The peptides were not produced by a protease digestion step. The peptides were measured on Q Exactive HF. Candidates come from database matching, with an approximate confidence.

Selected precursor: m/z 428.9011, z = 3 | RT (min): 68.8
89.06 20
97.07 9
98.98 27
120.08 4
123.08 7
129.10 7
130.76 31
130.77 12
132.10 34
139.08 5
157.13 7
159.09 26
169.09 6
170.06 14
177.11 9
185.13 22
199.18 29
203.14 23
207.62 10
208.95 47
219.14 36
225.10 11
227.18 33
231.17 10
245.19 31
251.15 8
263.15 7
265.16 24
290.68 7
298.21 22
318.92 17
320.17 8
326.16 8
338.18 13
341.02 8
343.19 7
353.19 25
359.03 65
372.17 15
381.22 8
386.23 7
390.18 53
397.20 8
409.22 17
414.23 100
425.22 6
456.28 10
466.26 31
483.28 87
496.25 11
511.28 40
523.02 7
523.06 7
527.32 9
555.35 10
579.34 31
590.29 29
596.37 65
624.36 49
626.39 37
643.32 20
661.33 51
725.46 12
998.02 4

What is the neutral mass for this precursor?
Multiplying (m/z − 1.00728) by 3 gives a neutral mass of 1283.681 Da.

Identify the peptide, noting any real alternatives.
WRAPIASIHSF (almost certain, 99%)

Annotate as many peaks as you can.
imm F = 120.08, imm W = 159.09, b3 2+ = 207.62, int SIH-H2O = 320.17, b2-NH3 = 326.16, int SIH = 338.18, b2 = 343.19, y3-H2O = 372.17, a3 = 386.23, y3 = 390.18, b3-NH3 = 397.20, int ASIH = 409.22, b3 = 414.23, int SIHS = 425.22, a4 = 483.28, b4 = 511.28, y5 = 590.29, a5 = 596.37, b5 = 624.36, y6-H2O = 643.32, y6 = 661.33

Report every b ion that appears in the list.
b2, b3, b4 and b5.

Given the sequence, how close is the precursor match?
Theoretical m/z 428.8998; mass error +3.1 ppm.

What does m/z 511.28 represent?
Identity of m/z 511.28: b4 - the first 4 residues (WRAP), charge 1+.

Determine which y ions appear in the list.
y3, y5 and y6.